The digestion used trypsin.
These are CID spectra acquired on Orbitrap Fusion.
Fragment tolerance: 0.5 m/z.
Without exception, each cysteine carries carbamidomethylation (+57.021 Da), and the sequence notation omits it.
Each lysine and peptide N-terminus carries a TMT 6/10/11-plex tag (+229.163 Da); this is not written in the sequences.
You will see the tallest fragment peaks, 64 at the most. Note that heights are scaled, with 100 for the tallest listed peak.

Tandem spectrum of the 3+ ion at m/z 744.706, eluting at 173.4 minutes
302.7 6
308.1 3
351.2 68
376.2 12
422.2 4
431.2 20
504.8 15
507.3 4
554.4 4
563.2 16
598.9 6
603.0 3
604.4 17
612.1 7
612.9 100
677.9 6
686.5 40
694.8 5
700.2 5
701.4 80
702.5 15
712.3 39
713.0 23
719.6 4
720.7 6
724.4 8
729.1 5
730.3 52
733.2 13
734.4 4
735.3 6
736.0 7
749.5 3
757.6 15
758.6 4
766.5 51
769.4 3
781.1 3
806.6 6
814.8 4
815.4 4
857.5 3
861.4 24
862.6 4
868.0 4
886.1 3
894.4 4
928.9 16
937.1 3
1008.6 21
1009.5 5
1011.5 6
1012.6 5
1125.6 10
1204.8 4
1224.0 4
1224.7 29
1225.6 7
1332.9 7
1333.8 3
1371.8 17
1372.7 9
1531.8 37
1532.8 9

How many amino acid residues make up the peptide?
Length: 14 residues.

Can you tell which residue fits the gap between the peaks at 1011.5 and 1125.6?
That is a gap of 114.1, so it matches asparagine (N) (residue mass 114.0).

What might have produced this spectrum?
- LMEMYNNVFCPPMK [0.99]

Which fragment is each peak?
y1 +K 376.2; y2 +M 507.3; y3 +P 604.4; y4 +P 701.4; y4 2+ 351.2; y5 +C 861.4; y5 2+ 431.2; y6 +F 1008.6; y6 2+ 504.8; b6 1011.5; b7 +N 1125.6; b7 2+ 563.2; b8 +V 1224.7; b8 2+ 612.9; b9 +F 1371.8; b9 2+ 686.5; b10 +C 1531.8; b10 2+ 766.5; b13 2+ +PPM 928.9; b10-H2O 2+ 757.6; y4 M+1 702.5; y5 M+1 862.6; y6 M+1 1009.5; b6 M+1 1012.6; b8 M+1 1225.6; b9 M+1 1372.7; b10 M+1 1532.8

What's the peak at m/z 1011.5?
m/z 1011.5 is due to b6, that is, the first 6 residues (LMEMYN), charge 1+.